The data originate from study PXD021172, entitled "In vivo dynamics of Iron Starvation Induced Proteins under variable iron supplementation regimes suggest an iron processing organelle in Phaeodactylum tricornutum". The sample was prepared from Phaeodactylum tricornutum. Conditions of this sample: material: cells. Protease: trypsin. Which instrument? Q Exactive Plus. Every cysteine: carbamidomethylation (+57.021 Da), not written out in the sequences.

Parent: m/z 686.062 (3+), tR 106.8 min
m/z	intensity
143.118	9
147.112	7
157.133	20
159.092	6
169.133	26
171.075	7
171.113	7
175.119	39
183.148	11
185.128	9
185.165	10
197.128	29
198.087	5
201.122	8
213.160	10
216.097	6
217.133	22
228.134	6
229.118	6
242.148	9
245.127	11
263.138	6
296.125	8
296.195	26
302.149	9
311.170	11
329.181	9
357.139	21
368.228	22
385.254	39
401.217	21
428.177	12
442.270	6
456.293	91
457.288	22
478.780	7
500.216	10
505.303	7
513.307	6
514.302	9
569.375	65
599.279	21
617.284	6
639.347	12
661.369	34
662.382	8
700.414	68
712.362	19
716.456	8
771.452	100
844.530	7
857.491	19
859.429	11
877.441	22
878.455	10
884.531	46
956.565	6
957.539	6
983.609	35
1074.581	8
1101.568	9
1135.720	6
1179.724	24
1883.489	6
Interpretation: ESPFGVLFPVVIAMLAPLR (prob. 99%)
Modifications: none
Molecular formula: C99H158N22O23S
Monoisotopic mass: 2055.1591 Da
Intensity explained: 74%
Backbone bonds with an ion: 10 of 18
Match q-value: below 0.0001
Observed mass: 2055.164 Da
Peaks accounted for: int IA-CO 157.133; int PV-CO 169.133; y1+ 175.119; int IA 185.128; int VL-CO 185.165; int PV 197.128; int VL 213.160; int PF-CO 217.133; int PF 245.127; b3-H2O+ 296.125; int PVV 296.195; int PFG 302.149; y3-NH3+ 368.228; y3+ 385.254; int PFGV 401.217; y4+ 456.293; b5-H2O+ 500.216; int PFGVL 514.302; y5+ 569.375; b6-H2O+ 599.279; b6+ 617.284; int PFGVLF 661.369; y6+ 700.414; b7-H2O+ 712.362; y7+ 771.452; b8-H2O+ 859.429; b8+ 877.441; y8+ 884.531; y9+ 983.609; y11+ 1179.724